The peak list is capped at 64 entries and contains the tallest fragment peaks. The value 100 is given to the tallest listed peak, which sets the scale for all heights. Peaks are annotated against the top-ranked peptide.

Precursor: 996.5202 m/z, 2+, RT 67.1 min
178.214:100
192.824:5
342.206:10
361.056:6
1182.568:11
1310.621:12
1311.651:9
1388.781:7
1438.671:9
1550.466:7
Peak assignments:
1310.621 → y9+
1182.568 → y8+
342.206 → b3+
1438.671 → y10+
Candidates:
1. LLDLVQQSC(+57.02)NYK(+114.04)QLR (fairly high)
PTMs: carbamidomethylation on C9 and a diglycine remnant of ubiquitin on K12 | Molecular formula: C85H142N26O27S | Theoretical neutral mass: 1991.0258 Da | Backbone bonds with an ion: 4 of 14 | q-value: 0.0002 | Source protein: NHP2-like protein 1 (SNU13, P55769) | Taxon: Homo sapiens | Order taken from the database: L1-D3, L4-V5, S8-R15

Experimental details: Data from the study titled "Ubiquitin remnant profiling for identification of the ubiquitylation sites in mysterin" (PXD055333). The sample comes from Homo sapiens. Recorded for this sample: strain: HEK293T; material: cells; extract: K-ε-GG ubiquitin remnant peptide enrichment. Enzyme used for proteolysis: trypsin. Fragmentation was carried out by HCD, with Orbitrap Fusion Lumos as the instrument.